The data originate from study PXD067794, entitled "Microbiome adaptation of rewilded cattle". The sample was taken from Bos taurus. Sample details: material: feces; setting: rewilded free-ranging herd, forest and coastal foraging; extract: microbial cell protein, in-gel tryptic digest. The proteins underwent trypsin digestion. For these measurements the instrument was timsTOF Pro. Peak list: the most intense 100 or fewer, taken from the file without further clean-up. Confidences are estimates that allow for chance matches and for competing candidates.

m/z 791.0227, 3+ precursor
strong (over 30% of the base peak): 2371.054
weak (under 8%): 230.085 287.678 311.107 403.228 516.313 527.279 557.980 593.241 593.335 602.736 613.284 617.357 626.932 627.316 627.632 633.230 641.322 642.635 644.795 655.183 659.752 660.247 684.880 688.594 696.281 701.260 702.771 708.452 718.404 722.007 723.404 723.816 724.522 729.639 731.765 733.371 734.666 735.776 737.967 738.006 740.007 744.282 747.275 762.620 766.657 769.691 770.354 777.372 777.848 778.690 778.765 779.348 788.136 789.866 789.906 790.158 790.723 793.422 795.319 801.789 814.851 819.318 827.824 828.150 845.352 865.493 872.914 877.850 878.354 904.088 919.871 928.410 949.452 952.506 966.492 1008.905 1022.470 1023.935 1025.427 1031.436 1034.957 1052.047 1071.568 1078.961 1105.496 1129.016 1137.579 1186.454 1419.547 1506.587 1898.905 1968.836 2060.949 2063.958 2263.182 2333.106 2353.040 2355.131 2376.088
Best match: YM(ox)YDNRESQDTSFTTLVER
P(correct): 0.90
Mods: oxidation on M2
Precursor mass error: +1.2 ppm
Explained intensity: 75%
Residues whose order the peaks leave open: Y1-M2, D4-D10, V17-R19
Labelled peaks:
- y3, 403.23
- y4, 516.31
- y5, 617.36
- y6, 718.40
- y7, 865.49
- y8, 952.51
- y9^2, 527.28
- y16^2, 949.45
- y17, 2060.95
- b2, 311.11
- b10^2, 659.75
- b11, 1419.55
- b12, 1506.59
- b14^2, 877.85
- b16, 1968.84
- y17-17^2, 1022.47
- b9-17, 1186.45
- b9-18^2, 593.24
- b11-18^2, 701.26
- b15-17^2, 919.87
- b17-18^2, 1025.43
- precursor-64^3, 769.69
- precursor, 2371.05
- b10^2 13C, 660.25
- b14^2 13C, 878.35